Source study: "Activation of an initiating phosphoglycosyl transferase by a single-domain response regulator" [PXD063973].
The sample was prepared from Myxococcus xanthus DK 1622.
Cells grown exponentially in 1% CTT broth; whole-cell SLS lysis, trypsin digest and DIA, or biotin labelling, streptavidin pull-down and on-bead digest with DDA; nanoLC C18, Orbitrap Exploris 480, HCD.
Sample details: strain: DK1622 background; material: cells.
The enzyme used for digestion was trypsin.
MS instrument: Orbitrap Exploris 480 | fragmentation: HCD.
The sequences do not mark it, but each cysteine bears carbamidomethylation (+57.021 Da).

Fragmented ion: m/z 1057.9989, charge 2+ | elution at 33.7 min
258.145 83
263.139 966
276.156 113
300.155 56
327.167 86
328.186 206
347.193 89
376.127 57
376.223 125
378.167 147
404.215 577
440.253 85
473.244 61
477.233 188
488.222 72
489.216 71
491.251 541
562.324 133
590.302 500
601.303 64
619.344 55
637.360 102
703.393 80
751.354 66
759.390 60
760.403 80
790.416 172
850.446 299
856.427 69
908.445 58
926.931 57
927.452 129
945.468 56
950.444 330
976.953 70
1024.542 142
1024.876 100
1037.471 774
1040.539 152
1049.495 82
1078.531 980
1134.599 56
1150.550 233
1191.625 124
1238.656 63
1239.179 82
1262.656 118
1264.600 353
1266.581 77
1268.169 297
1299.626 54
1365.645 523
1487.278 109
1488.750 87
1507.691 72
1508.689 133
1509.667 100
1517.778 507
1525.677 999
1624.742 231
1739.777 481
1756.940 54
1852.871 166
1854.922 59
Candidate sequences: {"YVIDVCTNLSCSLWGAEK": "99%"}
Molecular formula: C92H143N23O30S2
Precursor error: +0.9 ppm
Bonds covered: 13 of 17
Precursor neutral mass: 2113.983 Da
Order not fixed by the main ion series: Y1-V2, V5-C6, S12-L13, E17-K18
Marked peaks: 1525.677 b(13) | 1078.531 b(9) | 263.139 b(2) | 1037.471 y(9) | 404.215 y(4) | 491.251 b(4) | 1365.645 y(12) | 590.302 y(5) | 1739.777 y(15) | 1264.600 y(11) | 950.444 y(8) | 1150.550 y(10) | 1624.742 y(14) | 328.186 int(VID) | 790.416 y(7) | 1852.871 y(16) | 1508.689 b(13)-NH3 | 376.223 b(3) | 276.156 y(2) | 347.193 y(3) | 258.145 y(2)-H2O | 1049.495 parent-NH3^2 | 1507.691 b(13)-H2O | 488.222 int(IDVC) | 489.216 int(CTNL) | 473.244 b(4)-H2O | 926.931 y(16)^2 | 376.127 int(CTN)